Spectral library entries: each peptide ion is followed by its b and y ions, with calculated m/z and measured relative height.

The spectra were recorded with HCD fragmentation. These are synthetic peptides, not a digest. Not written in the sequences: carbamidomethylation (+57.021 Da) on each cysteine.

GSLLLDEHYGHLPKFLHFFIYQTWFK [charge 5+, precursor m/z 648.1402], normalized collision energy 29
productMz 145.061 y 53 ion b2;
productMz 147.113 y 30 ion y1;
productMz 258.145 y 41 ion b3;
productMz 291.158 y 6 ion y4²⁺;
productMz 294.181 y 22 ion y2;
productMz 371.229 y 21 ion b4;
productMz 436.719 y 11 ion y6²⁺;
productMz 480.261 y 14 ion y3;
productMz 493.261 y 6 ion y7²⁺;
productMz 566.795 y 6 ion y8²⁺;
productMz 569.967 y 10 ion b15³⁺;
productMz 581.308 y 44 ion y4;
productMz 599.340 y 10 ion b6;
productMz 607.661 y 13 ion b16³⁺;
productMz 634.675 y 19 ion y14³⁺;
productMz 640.329 y 26 ion y9²⁺;
productMz 702.370 y 10 ion b18³⁺;
productMz 708.859 y 14 ion y10²⁺;
productMz 709.367 y 42 ion y5;
productMz 751.393 y 16 ion b19³⁺;
productMz 791.417 y 26 ion y18³⁺;
productMz 837.104 y 19 ion y19³⁺;
productMz 838.935 y 14 ion y12²⁺;
productMz 872.430 y 100 ion y6;
productMz 880.118 y 12 ion y20³⁺;
productMz 918.460 y 52 ion y21³⁺;
productMz 919.811 y 20 ion b23³⁺;
productMz 951.509 y 70 ion y14²⁺;
productMz 956.155 y 67 ion y22³⁺;
productMz 985.514 y 71 ion y7;
productMz 993.850 y 12 ion y23³⁺;
productMz 1132.583 y 46 ion y8;
productMz 1279.651 y 11 ion y9

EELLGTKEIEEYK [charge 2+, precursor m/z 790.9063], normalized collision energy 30
productMz 147.113 y 52 ion y1;
productMz 259.092 y 100 ion b2;
productMz 310.176 y 48 ion y2;
productMz 372.177 y 54 ion b3;
productMz 568.261 y 12 ion y4;
productMz 605.322 y 14 ion y10²⁺;
productMz 661.864 y 44 ion y11²⁺;
productMz 726.385 y 43 ion y12²⁺;
productMz 810.388 y 12 ion y6;
productMz 1039.531 y 14 ion y8;
productMz 1096.552 y 100 ion y9;
productMz 1209.636 y 39 ion y10;
productMz 1271.637 y 18 ion b11

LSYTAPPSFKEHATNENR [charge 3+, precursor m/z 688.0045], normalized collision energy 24
productMz 201.123 y 5 ion b2;
productMz 364.187 y 1 ion b3;
productMz 421.199 y 1 ion y7²⁺;
productMz 465.234 y 3 ion b4;
productMz 536.271 y 9 ion b5;
productMz 633.295 y 1 ion y5;
productMz 679.841 y 9 ion b12²⁺;
productMz 715.345 y 7 ion y12²⁺;
productMz 763.871 y 100 ion y13²⁺;
productMz 799.390 y 23 ion y14²⁺;
productMz 841.391 y 6 ion y7;
productMz 849.913 y 22 ion y15²⁺;
productMz 931.445 y 13 ion y16²⁺;
productMz 974.961 y 6 ion y17²⁺

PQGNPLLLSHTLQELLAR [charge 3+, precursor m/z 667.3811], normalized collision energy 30
productMz 175.119 y 8 ion y1;
productMz 226.119 y 58 ion b2;
productMz 283.140 y 15 ion b3;
productMz 397.183 y 33 ion b4;
productMz 472.324 y 10 ion y4;
productMz 529.293 y 10 ion b10²⁺;
productMz 540.812 y 14 ion y9²⁺;
productMz 579.817 y 21 ion b11²⁺;
productMz 584.328 y 14 ion y10²⁺;
productMz 601.367 y 13 ion y5;
productMz 607.320 y 9 ion b6;
productMz 640.870 y 13 ion y11²⁺;
productMz 697.412 y 13 ion y12²⁺;
productMz 700.388 y 5 ion b13²⁺;
productMz 720.404 y 7 ion b7;
productMz 729.425 y 24 ion y6;
productMz 753.954 y 5 ion y13²⁺;
productMz 764.910 y 5 ion b14²⁺;
productMz 802.480 y 81 ion y14²⁺;
productMz 821.452 y 5 ion b15²⁺;
productMz 833.488 y 6 ion b8;
productMz 842.509 y 29 ion y7;
productMz 859.502 y 10 ion y15²⁺;
productMz 888.012 y 100 ion y16²⁺;
productMz 920.520 y 9 ion b9;
productMz 943.557 y 65 ion y8;
productMz 952.042 y 35 ion y17²⁺;
productMz 1080.616 y 20 ion y9;
productMz 1167.648 y 22 ion y10;
productMz 1280.732 y 16 ion y11;
productMz 1393.816 y 5 ion y12

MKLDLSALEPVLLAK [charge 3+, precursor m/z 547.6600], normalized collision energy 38
productMz 147.113 y 16 ion y1;
productMz 218.150 y 34 ion y2;
productMz 260.143 y 10 ion b2;
productMz 320.723 y 28 ion y6²⁺;
productMz 331.234 y 36 ion y3;
productMz 344.689 y 1 ion b6²⁺;
productMz 373.227 y 6 ion b3;
productMz 380.207 y 1 ion b7²⁺;
productMz 444.318 y 47 ion y4;
productMz 488.254 y 15 ion b4;
productMz 501.270 y 2 ion b9²⁺;
productMz 543.386 y 20 ion y5;
productMz 601.338 y 8 ion b5;
productMz 640.439 y 100 ion y6;
productMz 688.370 y 8 ion b6;
productMz 759.407 y 40 ion b7;
productMz 769.482 y 15 ion y7;
productMz 872.491 y 9 ion b8;
productMz 882.566 y 5 ion y8;
productMz 953.603 y 1 ion y9;
productMz 1001.534 y 1 ion b9

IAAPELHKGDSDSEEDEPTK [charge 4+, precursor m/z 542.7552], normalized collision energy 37
productMz 147.113 y 21 ion y1;
productMz 173.110 y 1 ion y3²⁺;
productMz 185.128 y 64 ion b2;
productMz 248.160 y 17 ion y2;
productMz 256.166 y 10 ion b3;
productMz 345.213 y 100 ion y3;
productMz 474.256 y 23 ion y4;
productMz 482.261 y 2 ion b5;
productMz 527.246 y 1 ion b15³⁺;
productMz 589.283 y 42 ion y5;
productMz 617.807 y 1 ion b12²⁺;
productMz 638.285 y 12 ion y17³⁺;
productMz 661.323 y 1 ion b13²⁺;
productMz 661.964 y 1 ion y18³⁺;
productMz 718.325 y 50 ion y6;
productMz 718.805 y 4 ion y13²⁺;
productMz 787.334 y 7 ion y14²⁺;
productMz 843.876 y 5 ion y15²⁺;
productMz 847.368 y 14 ion y7;
productMz 847.879 y 1 ion b16²⁺;
productMz 908.398 y 2 ion y16²⁺;
productMz 934.400 y 9 ion y8;
productMz 956.924 y 5 ion y17²⁺;
productMz 1136.459 y 2 ion y10;
productMz 1308.507 y 5 ion y12;
productMz 1436.602 y 3 ion y13

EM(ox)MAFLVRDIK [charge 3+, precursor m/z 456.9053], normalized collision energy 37
productMz 147.113 y 98 ion y1;
productMz 260.197 y 100 ion y2;
productMz 266.166 y 3 ion y4²⁺;
productMz 277.085 y 11 ion b2;
productMz 315.700 y 1 ion y5²⁺;
productMz 372.242 y 5 ion y6²⁺;
productMz 375.224 y 4 ion y3;
productMz 408.126 y 1 ion b3;
productMz 445.777 y 14 ion y7²⁺;
productMz 481.295 y 11 ion y8²⁺;
productMz 531.325 y 17 ion y4;
productMz 546.815 y 5 ion y9²⁺;
productMz 630.393 y 66 ion y5;
productMz 743.477 y 66 ion y6;
productMz 890.546 y 48 ion y7;
productMz 961.583 y 34 ion y8

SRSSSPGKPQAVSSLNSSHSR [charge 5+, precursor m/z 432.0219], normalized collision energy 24
productMz 175.119 y 2 ion y1;
productMz 200.109 y 3 ion y3²⁺;
productMz 244.140 y 3 ion b2;
productMz 253.122 y 5 ion b5²⁺;
productMz 262.151 y 6 ion y2;
productMz 331.172 y 7 ion b3;
productMz 344.162 y 15 ion y6²⁺;
productMz 399.210 y 5 ion y3;
productMz 400.704 y 17 ion y7²⁺;
productMz 418.204 y 23 ion b4;
productMz 444.220 y 16 ion y8²⁺;
productMz 457.232 y 11 ion y13³⁺;
productMz 486.242 y 9 ion y4;
productMz 487.736 y 66 ion y9²⁺;
productMz 505.237 y 55 ion b5;
productMz 506.762 y 8 ion b10²⁺;
productMz 518.938 y 23 ion y15³⁺;
productMz 537.270 y 11 ion y10²⁺;
productMz 542.281 y 45 ion b11²⁺;
productMz 551.289 y 100 ion y16³⁺;
productMz 573.274 y 16 ion y5;
productMz 685.345 y 23 ion y13²⁺;
productMz 687.317 y 26 ion y6;
productMz 974.465 y 4 ion y9

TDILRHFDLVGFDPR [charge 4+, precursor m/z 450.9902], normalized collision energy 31
productMz 136.589 y 2 ion y2²⁺;
productMz 175.119 y 11 ion y1;
productMz 194.103 y 1 ion y3²⁺;
productMz 217.082 y 3 ion b2;
productMz 267.637 y 2 ion y4²⁺;
productMz 272.172 y 100 ion y2;
productMz 296.148 y 1 ion y5²⁺;
productMz 330.166 y 2 ion b3;
productMz 333.507 y 2 ion b8³⁺;
productMz 368.709 y 2 ion b6²⁺;
productMz 387.199 y 5 ion y3;
productMz 442.243 y 3 ion b7²⁺;
productMz 443.250 y 1 ion b4;
productMz 499.756 y 100 ion b8²⁺;
productMz 534.267 y 2 ion y4;
productMz 556.298 y 25 ion b9²⁺;
productMz 591.289 y 13 ion y5;
productMz 599.351 y 2 ion b5;
productMz 605.833 y 2 ion b10²⁺;
productMz 634.343 y 8 ion b11²⁺;
productMz 690.357 y 1 ion y6;
productMz 707.878 y 1 ion b12²⁺;
productMz 736.410 y 2 ion b6;
productMz 765.391 y 1 ion b13²⁺;
productMz 883.478 y 1 ion b7;
productMz 998.505 y 4 ion b8;
productMz 1111.589 y 1 ion b9;
productMz 1267.679 y 1 ion b11

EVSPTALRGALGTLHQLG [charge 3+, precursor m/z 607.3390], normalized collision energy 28
productMz 189.123 y 3 ion y2;
productMz 229.118 y 22 ion b2;
productMz 316.150 y 5 ion b3;
productMz 317.182 y 7 ion y3;
productMz 363.201 y 1 ion y7²⁺;
productMz 419.743 y 2 ion y8²⁺;
productMz 454.241 y 12 ion y4;
productMz 561.823 y 5 ion y11²⁺;
productMz 567.325 y 4 ion y5;
productMz 618.365 y 14 ion y12²⁺;
productMz 653.883 y 27 ion y13²⁺;
productMz 668.373 y 4 ion y6;
productMz 704.407 y 36 ion y14²⁺;
productMz 725.394 y 18 ion y7;
productMz 752.933 y 89 ion y15²⁺;
productMz 796.449 y 100 ion y16²⁺;
productMz 838.478 y 5 ion y8;
productMz 845.984 y 2 ion y17²⁺;
productMz 966.537 y 3 ion y10;
productMz 1235.722 y 1 ion y12

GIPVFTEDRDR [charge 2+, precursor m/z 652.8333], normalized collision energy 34
productMz 171.113 y 2 ion b2;
productMz 175.119 y 19 ion y1;
productMz 268.166 y 5 ion b3;
productMz 290.146 y 3 ion y2;
productMz 345.662 y 1 ion y5²⁺;
productMz 367.234 y 1 ion b4;
productMz 396.186 y 2 ion y6²⁺;
productMz 446.247 y 6 ion y3;
productMz 469.720 y 6 ion y7²⁺;
productMz 514.302 y 1 ion b5;
productMz 519.254 y 3 ion y8²⁺;
productMz 561.274 y 2 ion y4;
productMz 567.781 y 100 ion y9²⁺;
productMz 624.323 y 1 ion y10²⁺;
productMz 690.317 y 2 ion y5;
productMz 791.364 y 2 ion y6;
productMz 859.420 y 1 ion b8;
productMz 938.433 y 3 ion y7;
productMz 1015.521 y 1 ion b9;
productMz 1037.501 y 1 ion y8;
productMz 1130.548 y 7 ion b10;
productMz 1134.554 y 3 ion y9

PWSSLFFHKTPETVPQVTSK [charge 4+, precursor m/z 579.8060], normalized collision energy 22
productMz 147.113 y 1 ion y1;
productMz 234.145 y 1 ion y2;
productMz 284.139 y 5 ion b2;
productMz 330.190 y 85 ion y6²⁺;
productMz 335.193 y 1 ion y3;
productMz 379.724 y 5 ion y7²⁺;
productMz 434.261 y 2 ion y4;
productMz 484.600 y 1 ion y13³⁺;
productMz 486.579 y 5 ion b12³⁺;
productMz 501.745 y 1 ion b8²⁺;
productMz 520.261 y 12 ion b13³⁺;
productMz 533.623 y 1 ion y14³⁺;
productMz 543.295 y 2 ion y10²⁺;
productMz 553.284 y 87 ion b14³⁺;
productMz 562.320 y 3 ion y5;
productMz 565.793 y 3 ion b9²⁺;
productMz 571.287 y 6 ion b5;
productMz 585.635 y 2 ion b15³⁺;
productMz 616.317 y 1 ion b10²⁺;
productMz 628.321 y 1 ion b16³⁺;
productMz 659.372 y 100 ion y6;
productMz 678.362 y 5 ion y18³⁺;
productMz 718.356 y 3 ion b6;
productMz 726.396 y 3 ion y13²⁺;
productMz 729.364 y 6 ion b12²⁺;
productMz 740.388 y 3 ion y19³⁺;
productMz 758.441 y 2 ion y7;
productMz 779.888 y 12 ion b13²⁺;
productMz 799.930 y 1 ion y14²⁺;
productMz 829.422 y 24 ion b14²⁺;
productMz 859.488 y 2 ion y8